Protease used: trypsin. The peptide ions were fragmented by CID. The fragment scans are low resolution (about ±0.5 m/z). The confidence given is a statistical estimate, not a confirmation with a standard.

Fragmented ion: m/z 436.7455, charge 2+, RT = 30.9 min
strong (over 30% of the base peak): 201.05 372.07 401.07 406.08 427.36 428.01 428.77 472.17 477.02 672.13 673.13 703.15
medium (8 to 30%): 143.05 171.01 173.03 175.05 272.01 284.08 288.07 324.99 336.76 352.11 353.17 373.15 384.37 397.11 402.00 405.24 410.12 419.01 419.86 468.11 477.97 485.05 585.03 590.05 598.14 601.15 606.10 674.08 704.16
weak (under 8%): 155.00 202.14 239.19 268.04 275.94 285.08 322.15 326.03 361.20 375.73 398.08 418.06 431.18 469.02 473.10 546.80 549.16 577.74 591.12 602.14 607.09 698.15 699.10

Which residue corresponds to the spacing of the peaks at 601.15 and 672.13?
Peak-to-peak difference 70.98; matches alanine (A), residue mass 71.04.

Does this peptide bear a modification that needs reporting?
The answer is no.

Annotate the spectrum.
175.05 [y1 +R] | 288.07 [y2 +L] | 472.17 [y4 +AL] | 601.15 [y5 +E] | 672.13 [y6 +A] | 336.76 [y6 2+] | 201.05 [b2 +AE] | 272.01 [b3 +A] | 585.03 [b6 +EAL] | 698.15 [b7 +L] | 173.03 [a2] | 401.07 [y3 or b4] | 427.36 [precursor-H2O 2+] | 473.10 [y4 isotope] | 602.14 [y5 isotope] | 673.13 [y6 isotope]

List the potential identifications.
AEAEALLR [very strong, 98%]

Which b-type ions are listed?
b2, b3, b6 and b7.